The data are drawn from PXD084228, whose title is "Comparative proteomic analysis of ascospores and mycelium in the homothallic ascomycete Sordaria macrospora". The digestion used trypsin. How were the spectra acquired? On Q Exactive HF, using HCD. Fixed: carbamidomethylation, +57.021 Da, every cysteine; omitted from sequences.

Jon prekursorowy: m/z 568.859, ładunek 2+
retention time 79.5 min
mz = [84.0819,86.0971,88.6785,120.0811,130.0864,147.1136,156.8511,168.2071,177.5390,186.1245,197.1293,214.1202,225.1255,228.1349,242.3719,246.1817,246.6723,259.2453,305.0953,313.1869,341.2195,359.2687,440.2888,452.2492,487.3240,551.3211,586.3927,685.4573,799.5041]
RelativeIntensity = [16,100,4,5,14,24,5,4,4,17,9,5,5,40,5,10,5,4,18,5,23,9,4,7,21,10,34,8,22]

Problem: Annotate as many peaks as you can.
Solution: 84.0819 -> immonium K-NH3, 86.0971 -> immonium L/I, 130.0864 -> y1-NH3, 147.1136 -> y1, 186.1245 -> NV-CO internal, 197.1293 -> a2, 214.1202 -> NV internal, 225.1255 -> b2, 228.1349 -> IN internal, 246.1817 -> y2, 313.1869 -> NVV internal, 341.2195 -> IIN internal, 359.2687 -> y3, 440.2888 -> IINV internal, 452.2492 -> b4, 487.3240 -> y4, 551.3211 -> b5, 586.3927 -> y5, 685.4573 -> y6, 799.5041 -> y7

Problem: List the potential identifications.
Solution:
  [Gln->pyro-Glu]-QIINVVQLVK (99%)